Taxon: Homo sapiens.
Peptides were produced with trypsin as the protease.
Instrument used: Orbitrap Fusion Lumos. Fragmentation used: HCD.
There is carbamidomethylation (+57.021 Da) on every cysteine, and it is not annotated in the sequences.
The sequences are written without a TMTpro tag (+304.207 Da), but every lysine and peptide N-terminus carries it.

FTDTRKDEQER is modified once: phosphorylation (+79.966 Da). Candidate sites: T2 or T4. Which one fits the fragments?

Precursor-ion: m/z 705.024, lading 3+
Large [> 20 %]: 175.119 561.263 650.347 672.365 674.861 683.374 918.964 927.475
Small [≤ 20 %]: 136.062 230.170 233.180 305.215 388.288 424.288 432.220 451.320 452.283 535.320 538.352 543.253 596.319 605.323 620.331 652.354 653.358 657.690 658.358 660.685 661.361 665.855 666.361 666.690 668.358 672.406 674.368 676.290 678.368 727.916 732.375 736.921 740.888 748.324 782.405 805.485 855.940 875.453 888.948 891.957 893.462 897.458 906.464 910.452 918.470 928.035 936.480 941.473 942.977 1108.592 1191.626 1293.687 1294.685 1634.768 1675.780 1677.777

Localization to T2 is in line with y8^2+ at 683.374, y9^2+ at 740.888 and b3 at 748.324; localization to T4 is not. Position of the modification: T2. Written out: FT(ph)DTRKDEQER.

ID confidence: 99%
Ions assigned: 175.119 is y1, 305.215 is whole tag, 424.288 is a1, 432.220 is y3, 452.283 is b1, 535.320 is b2-H3PO4, 543.253 is y4-H2O, 561.263 is y4, 650.347 is b3-H3PO4, 672.365 is precursor-H3PO4^3+, 674.368 is y8-H2O^2+, 674.861 is y8-NH3^2+, 676.290 is y5, 683.374 is y8^2+, 727.916 is b7-H3PO4^2+, 732.375 is y9-NH3^2+, 740.888 is y9^2+, 748.324 is b3, 782.405 is y10-H3PO4^2+, 805.485 is int. DTRK, 1108.592 is y6